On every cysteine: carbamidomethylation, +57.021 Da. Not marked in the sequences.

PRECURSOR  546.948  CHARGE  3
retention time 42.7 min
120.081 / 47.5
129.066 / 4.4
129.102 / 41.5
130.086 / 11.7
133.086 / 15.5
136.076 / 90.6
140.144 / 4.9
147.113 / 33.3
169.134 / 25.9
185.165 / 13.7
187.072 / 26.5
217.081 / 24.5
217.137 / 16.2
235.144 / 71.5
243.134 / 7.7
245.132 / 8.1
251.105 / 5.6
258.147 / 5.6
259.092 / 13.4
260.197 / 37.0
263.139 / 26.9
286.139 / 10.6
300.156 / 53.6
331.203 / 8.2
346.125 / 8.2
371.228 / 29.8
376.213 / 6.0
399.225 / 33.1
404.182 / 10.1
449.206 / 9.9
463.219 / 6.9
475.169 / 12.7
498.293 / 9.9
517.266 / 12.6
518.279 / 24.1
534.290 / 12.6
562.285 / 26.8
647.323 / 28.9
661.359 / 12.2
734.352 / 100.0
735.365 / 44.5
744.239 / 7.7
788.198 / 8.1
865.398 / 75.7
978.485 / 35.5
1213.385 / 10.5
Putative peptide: YVGELVLMSEEELK (0.99)
Theoretical neutral mass: 1637.8222 Da
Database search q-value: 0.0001
Protein match: DNA-directed RNA polymerase subunit alpha (rpoA, P56001)
Measured neutral mass: 1637.822 Da
Residues the ladder does not order: Y1-V2, G3-E4
Labelled peaks:
120.081 / 47.5 <unassigned>
129.066 / 4.4 <unassigned>
129.102 / 41.5 <y1-H2O>
130.086 / 11.7 <y1-NH3>
133.086 / 15.5 <unassigned>
136.076 / 90.6 <Imm-Y>
140.144 / 4.9 <unassigned>
147.113 / 33.3 <y1>
169.134 / 25.9 <unassigned>
185.165 / 13.7 <unassigned>
187.072 / 26.5 <internal GE>
217.081 / 24.5 <internal SE>
217.137 / 16.2 <unassigned>
235.144 / 71.5 <a2>
243.134 / 7.7 <internal EL>
245.132 / 8.1 <b2-H2O>
251.105 / 5.6 <unassigned>
258.147 / 5.6 <unassigned>
259.092 / 13.4 <internal EE>
260.197 / 37.0 <y2>
263.139 / 26.9 <b2>
286.139 / 10.6 <internal VGE>
300.156 / 53.6 <internal GEL>
331.203 / 8.2 <unassigned>
346.125 / 8.2 <internal SEE>
371.228 / 29.8 <y3-H2O>
376.213 / 6.0 <unassigned>
399.225 / 33.1 <internal VGEL>
404.182 / 10.1 <unassigned>
449.206 / 9.9 <b4>
463.219 / 6.9 <unassigned>
475.169 / 12.7 <internal SEEE>
498.293 / 9.9 <unassigned>
517.266 / 12.6 <unassigned>
518.279 / 24.1 <y4>
534.290 / 12.6 <a5>
562.285 / 26.8 <b5>
647.323 / 28.9 <y5>
661.359 / 12.2 <b6>
734.352 / 100.0 <y6>
735.365 / 44.5 <unassigned>
744.239 / 7.7 <unassigned>
788.198 / 8.1 <unassigned>
865.398 / 75.7 <y7>
978.485 / 35.5 <y8>
1213.385 / 10.5 <unassigned>

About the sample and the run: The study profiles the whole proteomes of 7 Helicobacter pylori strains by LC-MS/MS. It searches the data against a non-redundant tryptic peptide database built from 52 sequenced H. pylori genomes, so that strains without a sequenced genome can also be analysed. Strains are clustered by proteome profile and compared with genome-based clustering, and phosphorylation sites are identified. Recorded for this sample: organism: Helicobacter pylori. The digestion used trypsin.